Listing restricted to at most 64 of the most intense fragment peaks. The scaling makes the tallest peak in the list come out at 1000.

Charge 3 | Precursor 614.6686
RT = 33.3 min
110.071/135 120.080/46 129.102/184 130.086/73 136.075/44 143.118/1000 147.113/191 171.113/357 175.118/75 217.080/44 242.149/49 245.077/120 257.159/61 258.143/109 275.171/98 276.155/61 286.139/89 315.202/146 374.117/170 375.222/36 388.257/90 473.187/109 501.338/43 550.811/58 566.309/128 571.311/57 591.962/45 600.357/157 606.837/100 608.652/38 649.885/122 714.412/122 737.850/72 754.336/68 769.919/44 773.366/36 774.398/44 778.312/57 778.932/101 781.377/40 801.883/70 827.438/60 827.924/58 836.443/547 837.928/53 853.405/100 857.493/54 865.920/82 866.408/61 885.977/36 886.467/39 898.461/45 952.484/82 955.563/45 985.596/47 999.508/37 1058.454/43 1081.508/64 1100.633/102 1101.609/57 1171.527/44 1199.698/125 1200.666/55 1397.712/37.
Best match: AVDEEVVDKDQILLQK
Chance of being right: 99%
Modified residues: none | Elemental formula: C80H136N20O29 | Backbone bonds with an ion: 13 of 15 | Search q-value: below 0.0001 | Neutral mass: 1840.984 Da | Order not fixed by the main ion series: D10-I12
Interpreted peaks:
110.071/135(?) 120.080/46(?) 129.102/184(y(1)-H2O) 130.086/73(y(1)-NH3) 136.075/44(?) 143.118/1000(a(2)) 147.113/191(y(1)) 171.113/357(b(2)) 175.118/75(?) 217.080/44(int DE-CO) 242.149/49(int QI) 245.077/120(int DE) 257.159/61(y(2)-H2O) 258.143/109(a(3)) 275.171/98(y(2)) 276.155/61(?) 286.139/89(b(3)) 315.202/146(?) 374.117/170(int DEE) 375.222/36(?) 388.257/90(y(3)) 473.187/109(int VDEE) 501.338/43(y(4)) 550.811/58(y(9)^2+) 566.309/128(?) 571.311/57(?) 591.962/45(?) 600.357/157(y(10)^2+) 606.837/100(?) 608.652/38(precursor-H2O^3+) 649.885/122(y(11)^2+) 714.412/122(y(12)^2+) 737.850/72(?) 754.336/68(?) 769.919/44(y(13)-H2O^2+) 773.366/36(?) 774.398/44(?) 778.312/57(?) 778.932/101(y(13)^2+) 781.377/40(?) 801.883/70(?) 827.438/60(y(14)-H2O^2+) 827.924/58(y(14)-NH3^2+) 836.443/547(y(14)^2+) 837.928/53(?) 853.405/100(?) 857.493/54(y(7)) 865.920/82(?) 866.408/61(?) 885.977/36(y(15)^2+) 886.467/39(?) 898.461/45(?) 952.484/82(?) 955.563/45(?) 985.596/47(y(8)) 999.508/37(?) 1058.454/43(?) 1081.508/64(?) 1100.633/102(y(9)) 1101.609/57(?) 1171.527/44(?) 1199.698/125(y(10)) 1200.666/55(?) 1397.712/37(?).

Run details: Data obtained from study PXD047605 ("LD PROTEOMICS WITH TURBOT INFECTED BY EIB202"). The sample material stems from Scophthalmus maximus. Recorded for this sample: material: liver lipid droplets; time: 48 hours post-injection; treatment: PBS injection (control). Enzyme used for proteolysis: trypsin. MS instrument: Q Exactive HF | fragmentation: HCD.